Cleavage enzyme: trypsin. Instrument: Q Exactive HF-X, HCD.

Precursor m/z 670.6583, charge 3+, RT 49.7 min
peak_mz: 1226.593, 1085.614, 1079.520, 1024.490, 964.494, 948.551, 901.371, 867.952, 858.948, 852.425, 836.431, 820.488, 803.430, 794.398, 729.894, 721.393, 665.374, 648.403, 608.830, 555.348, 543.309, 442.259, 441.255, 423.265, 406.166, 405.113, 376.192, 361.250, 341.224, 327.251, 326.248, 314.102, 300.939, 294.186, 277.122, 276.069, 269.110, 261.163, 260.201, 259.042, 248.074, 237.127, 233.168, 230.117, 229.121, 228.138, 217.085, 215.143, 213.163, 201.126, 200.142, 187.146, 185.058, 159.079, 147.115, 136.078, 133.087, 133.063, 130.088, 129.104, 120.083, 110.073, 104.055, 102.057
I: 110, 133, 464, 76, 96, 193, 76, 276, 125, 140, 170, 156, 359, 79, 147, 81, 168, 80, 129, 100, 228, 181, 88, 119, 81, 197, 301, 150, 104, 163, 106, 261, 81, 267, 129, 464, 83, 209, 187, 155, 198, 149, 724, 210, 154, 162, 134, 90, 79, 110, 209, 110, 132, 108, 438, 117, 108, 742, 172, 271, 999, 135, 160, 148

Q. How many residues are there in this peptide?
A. A total of 17 residues.

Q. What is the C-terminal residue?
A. Lysine, written K.

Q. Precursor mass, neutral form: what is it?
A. Take the m/z, subtract 1.00728, multiply what remains by 3, and you get 2008.953 Da.

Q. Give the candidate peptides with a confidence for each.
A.
1. DC[Carbamidomethyl]EFEIMHQTASTVTLK: 99%

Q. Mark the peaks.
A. Imm-F = 120.083 | b2 = 276.069 | y1 = 147.115 | y14++ = 803.430 | y15++ = 867.952 | y1-H2O = 129.104 | y10++ = 543.309 | int(QT) = 230.117 | a2 = 248.074 | b3 = 405.113 | y9 = 948.551 | y2 = 260.201 | y1-NH3 = 130.088 | y12++ = 665.374 | Imm-M = 104.055 | y8 = 820.488 | y3 = 361.250 | Imm-E = 102.057 | y13++ = 729.894 | Imm-H = 110.073 | y10 = 1085.614 | y11++ = 608.830 | int(EF) = 277.122 | y15-H2O++ = 858.948 | int(TL-CO) = 187.146 | int(TV) = 201.126 | int(AS) = 159.079 | int(TL) = 215.143 | int(MH) = 269.110 | int(EFE) = 406.166 | y6 = 648.403

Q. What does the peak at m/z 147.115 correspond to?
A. m/z 147.115 is identified as y1, representing the last residue (K), charge 1+.

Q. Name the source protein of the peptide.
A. Aldose epimerase (CKN69_10195, A0A5F0MSX7, Carnobacterium divergens), residues 78 to 94.

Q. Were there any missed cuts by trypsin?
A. Count: 0.